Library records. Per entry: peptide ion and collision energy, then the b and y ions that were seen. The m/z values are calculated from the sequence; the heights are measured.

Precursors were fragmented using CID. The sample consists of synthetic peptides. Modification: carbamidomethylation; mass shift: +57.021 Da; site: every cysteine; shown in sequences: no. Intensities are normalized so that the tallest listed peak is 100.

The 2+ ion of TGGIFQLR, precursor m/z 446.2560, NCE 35
> 159.076:6 = b2
> 175.119:5 = y1
> 216.098:12 = b3
> 288.203:9 = y2
> 329.182:36 = b4
> 367.221:4 = y6²⁺
> 395.732:2 = y7²⁺
> 416.262:14 = y3
> 476.250:5 = b5
> 563.330:100 = y4
> 604.309:3 = b6
> 676.414:5 = y5
> 717.393:3 = b7
> 733.436:16 = y6
> 790.457:2 = y7

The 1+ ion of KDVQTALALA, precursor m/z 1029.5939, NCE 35
> 471.256:2 = b4
> 572.304:2 = b5
> 643.341:6 = b6
> 756.425:22 = b7
> 827.462:44 = b8
> 901.499:5 = y9
> 940.546:100 = b9

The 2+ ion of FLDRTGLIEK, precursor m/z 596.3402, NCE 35
> 261.160:6 = b2
> 276.155:20 = y2
> 376.187:8 = b3
> 389.239:14 = y3
> 402.224:4 = b7²⁺
> 408.751:41 = y7²⁺
> 458.766:4 = b8²⁺
> 466.264:8 = y8²⁺
> 502.324:14 = y4
> 522.806:16 = y9²⁺
> 523.287:12 = b9²⁺
> 532.288:18 = b4
> 559.345:18 = y5
> 633.336:8 = b5
> 660.393:10 = y6
> 690.357:6 = b6
> 803.441:53 = b7
> 816.494:8 = y7
> 916.525:100 = b8
> 931.521:22 = y8
> 1044.605:12 = y9
> 1045.568:96 = b9

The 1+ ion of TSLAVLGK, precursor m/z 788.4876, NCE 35
> 302.171:12 = b3
> 317.218:100 = y3
> 373.208:44 = b4
> 416.287:58 = y4
> 472.277:75 = b5
> 487.324:35 = y5
> 585.361:55 = b6
> 600.408:39 = y6
> 642.382:29 = b7
> 687.440:5 = y7

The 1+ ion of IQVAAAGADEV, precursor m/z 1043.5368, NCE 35
> 412.255:2 = b4
> 483.293:8 = b5
> 554.330:20 = b6
> 561.251:11 = y6
> 611.351:6 = b7
> 632.289:17 = y7
> 682.388:33 = b8
> 703.326:11 = y8
> 797.415:33 = b9
> 802.394:14 = y9
> 926.458:100 = b10

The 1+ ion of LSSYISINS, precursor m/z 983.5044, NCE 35
> 420.209:4 = y4
> 451.219:12 = b4
> 533.293:16 = y5
> 564.303:43 = b5
> 651.335:35 = b6
> 696.356:20 = y6
> 764.419:100 = b7
> 783.388:20 = y7
> 870.420:6 = y8
> 878.462:41 = b8

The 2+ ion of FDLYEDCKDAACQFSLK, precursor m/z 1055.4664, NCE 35
> 347.229:4 = y3
> 376.187:4 = b3
> 494.297:7 = y4
> 539.250:2 = b4
> 584.295:2 = y10²⁺
> 622.356:4 = y5
> 664.310:5 = y11²⁺
> 668.293:4 = b5
> 721.824:4 = y12²⁺
> 782.387:15 = y6
> 783.320:11 = b6
> 786.345:9 = y13²⁺
> 853.424:17 = y7
> 867.877:15 = y14²⁺
> 882.356:1 = b14²⁺
> 924.461:100 = y8
> 925.872:13 = b15²⁺
> 943.350:3 = b7
> 982.414:5 = b16²⁺
> 1039.488:27 = y9
> 1071.445:3 = b8
> 1167.583:8 = y10
> 1186.472:18 = b9
> 1257.509:11 = b10
> 1327.613:35 = y11
> 1328.546:23 = b11
> 1442.640:20 = y12
> 1488.577:3 = b12
> 1571.683:8 = y13
> 1616.636:5 = b13
> 1734.746:2 = y14
> 1763.704:5 = b14
> 1963.820:2 = b16